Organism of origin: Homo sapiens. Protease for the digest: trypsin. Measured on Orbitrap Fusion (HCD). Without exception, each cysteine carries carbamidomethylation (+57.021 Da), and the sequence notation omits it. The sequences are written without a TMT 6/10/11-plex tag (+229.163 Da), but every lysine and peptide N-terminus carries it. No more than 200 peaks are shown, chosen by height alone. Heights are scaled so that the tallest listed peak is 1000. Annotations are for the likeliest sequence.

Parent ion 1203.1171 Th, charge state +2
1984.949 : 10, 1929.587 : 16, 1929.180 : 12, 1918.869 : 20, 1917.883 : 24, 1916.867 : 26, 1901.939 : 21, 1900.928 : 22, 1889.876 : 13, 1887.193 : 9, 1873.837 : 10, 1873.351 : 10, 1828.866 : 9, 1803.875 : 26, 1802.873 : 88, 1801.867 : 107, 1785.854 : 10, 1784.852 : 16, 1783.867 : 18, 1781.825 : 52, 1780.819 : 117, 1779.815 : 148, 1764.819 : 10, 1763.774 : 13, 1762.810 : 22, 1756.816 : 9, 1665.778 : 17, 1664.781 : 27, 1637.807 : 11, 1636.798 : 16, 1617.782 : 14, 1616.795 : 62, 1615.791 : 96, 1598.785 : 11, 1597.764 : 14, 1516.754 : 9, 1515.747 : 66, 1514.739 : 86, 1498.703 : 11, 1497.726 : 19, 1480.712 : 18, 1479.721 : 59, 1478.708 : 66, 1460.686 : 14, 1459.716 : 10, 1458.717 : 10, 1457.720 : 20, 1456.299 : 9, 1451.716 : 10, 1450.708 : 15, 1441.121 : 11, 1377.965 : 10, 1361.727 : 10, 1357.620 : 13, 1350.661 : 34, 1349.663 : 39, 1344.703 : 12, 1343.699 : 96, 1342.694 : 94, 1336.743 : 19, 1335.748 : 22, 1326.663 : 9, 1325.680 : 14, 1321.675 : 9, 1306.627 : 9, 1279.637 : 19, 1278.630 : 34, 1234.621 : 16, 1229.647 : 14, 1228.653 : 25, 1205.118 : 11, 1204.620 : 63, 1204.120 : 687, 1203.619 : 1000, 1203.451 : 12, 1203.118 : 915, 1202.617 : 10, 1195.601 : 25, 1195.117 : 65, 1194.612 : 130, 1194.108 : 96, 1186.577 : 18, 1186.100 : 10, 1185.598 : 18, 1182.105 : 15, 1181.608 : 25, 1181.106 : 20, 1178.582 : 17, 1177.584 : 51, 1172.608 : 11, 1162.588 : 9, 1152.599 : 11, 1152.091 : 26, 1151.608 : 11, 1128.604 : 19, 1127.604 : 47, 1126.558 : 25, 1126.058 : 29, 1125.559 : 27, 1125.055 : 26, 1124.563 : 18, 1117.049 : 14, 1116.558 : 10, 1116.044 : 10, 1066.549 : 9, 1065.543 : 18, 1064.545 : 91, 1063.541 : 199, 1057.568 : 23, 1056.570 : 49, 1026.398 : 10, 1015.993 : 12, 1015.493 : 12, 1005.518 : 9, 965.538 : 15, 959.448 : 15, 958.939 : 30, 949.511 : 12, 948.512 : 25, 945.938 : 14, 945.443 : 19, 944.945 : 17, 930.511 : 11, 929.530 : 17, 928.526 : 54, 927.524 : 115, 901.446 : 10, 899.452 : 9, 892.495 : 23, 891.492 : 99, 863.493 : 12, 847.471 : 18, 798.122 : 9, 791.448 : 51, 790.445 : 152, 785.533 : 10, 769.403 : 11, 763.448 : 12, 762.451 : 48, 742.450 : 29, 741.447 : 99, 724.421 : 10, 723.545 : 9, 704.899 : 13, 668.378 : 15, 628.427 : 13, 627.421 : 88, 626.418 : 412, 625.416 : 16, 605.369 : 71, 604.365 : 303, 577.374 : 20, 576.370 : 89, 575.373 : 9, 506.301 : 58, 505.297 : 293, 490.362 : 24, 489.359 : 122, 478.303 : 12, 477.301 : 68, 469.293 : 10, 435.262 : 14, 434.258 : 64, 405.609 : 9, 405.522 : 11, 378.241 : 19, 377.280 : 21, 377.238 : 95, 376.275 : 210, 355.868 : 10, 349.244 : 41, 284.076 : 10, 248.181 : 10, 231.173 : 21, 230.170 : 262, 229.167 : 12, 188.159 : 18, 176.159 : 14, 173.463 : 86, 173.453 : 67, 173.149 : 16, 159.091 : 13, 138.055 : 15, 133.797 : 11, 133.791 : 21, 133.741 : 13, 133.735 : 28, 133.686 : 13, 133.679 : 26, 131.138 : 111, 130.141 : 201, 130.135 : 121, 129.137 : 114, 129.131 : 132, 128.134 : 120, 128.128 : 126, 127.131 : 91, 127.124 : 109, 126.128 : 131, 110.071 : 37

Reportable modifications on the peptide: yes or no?
No, none.

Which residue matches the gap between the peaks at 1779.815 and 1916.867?
The gap is 137.052, which matches histidine (H), residue mass 137.059.

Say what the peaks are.
y1 +K	376.275
y2 +L	489.359
y3 +H	626.418
y4 +D	741.447
y5 +W	927.524
y6 +E	1056.570
y7 +A	1127.604
y8 +T	1228.653
y9 +N	1342.694
y10 +D	1457.720
y11 +G	1514.739
y12 +T	1615.791
y13 +W	1801.867
y13^2+	901.446
y14 +V	1900.928
b1 +F	377.238
b2 +G	434.258
b3 +A	505.297
b4 +V	604.365
b5 +W	790.445
b6 +T	891.492
b7 +G	948.512
b8 +D	1063.541
b9 +N	1177.584
b10 +T	1278.630
b11 +A	1349.663
b12 +E	1478.708
b13 +W	1664.781
b14 +D	1779.815
b15 +H	1916.867
b15^2+	958.939
y4-17	724.421
y11-17	1497.726
y13-18	1783.867
b7-18	930.511
a1	349.244
a3	477.301
a4	576.370
a5	762.451
a6	863.493
a11	1321.675
a12	1450.708
a13	1636.798
p-18^2+	1194.108
p^2+	1203.118
H immonium	110.071
W immonium	159.091
tag ion	230.170
reporter ion	126.128
reporter ion	127.124
reporter ion	127.131
reporter ion	128.128
reporter ion	128.134
reporter ion	129.131
reporter ion	129.137
reporter ion	130.135
reporter ion	130.141
reporter ion	131.138
tag ion M+1	231.173
y1 M+1	377.280
b1 M+1	378.241
b2 M+1	435.262
a3 M+1	478.303
y2 M+1	490.362
b3 M+1	506.301
a4 M+1	577.374
b4 M+1	605.369
y3 M+1	627.421
y3 M+2	628.427
y4 M+1	742.450
a5 M+1	763.448
b5 M+1	791.448
b6 M+1	892.495
y5 M+1	928.526
y5 M+2	929.530
b7 M+1	949.511
b15^2+ M+1	959.448
y6 M+1	1057.568
b8 M+1	1064.545
b8 M+2	1065.543
b8 M+3	1066.549
y7 M+1	1128.604
b9 M+1	1178.582
p-18^2+ M+1	1194.612
p-18^2+ M+2	1195.117
p^2+ M+1	1203.619
p^2+ M+2	1204.120
p^2+ M+3	1204.620
y8 M+1	1229.647
b10 M+1	1279.637
y9 M+1	1343.699
y9 M+2	1344.703
b11 M+1	1350.661
a12 M+1	1451.716
y10 M+1	1458.717
y10 M+2	1459.716
b12 M+1	1479.721
y11 M+1	1515.747
y11 M+2	1516.754
y12 M+1	1616.795
a13 M+1	1637.807
b13 M+1	1665.778
b14 M+1	1780.819
b14 M+2	1781.825
y13 M+1	1802.873
y13 M+2	1803.875
y14 M+1	1901.939
b15 M+1	1917.883

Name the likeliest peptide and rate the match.
FGAVWTGDNTAEWDHLK, probability 0.99

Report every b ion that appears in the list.
b1, b2, b3, b4, b5, b6, b7, b8, b9, b10, b11, b12, b13, b14 and b15.

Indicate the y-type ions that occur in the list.
y1, y2, y3, y4, y5, y6, y7, y8, y9, y10, y11, y12, y13 and y14.

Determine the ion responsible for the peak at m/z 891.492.
That peak, m/z 891.492, is b6: the first 6 residues (FGAVWT), charge 1+.

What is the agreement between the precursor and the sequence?
Against the calculated m/z of 1203.1181, the error is -0.9 ppm.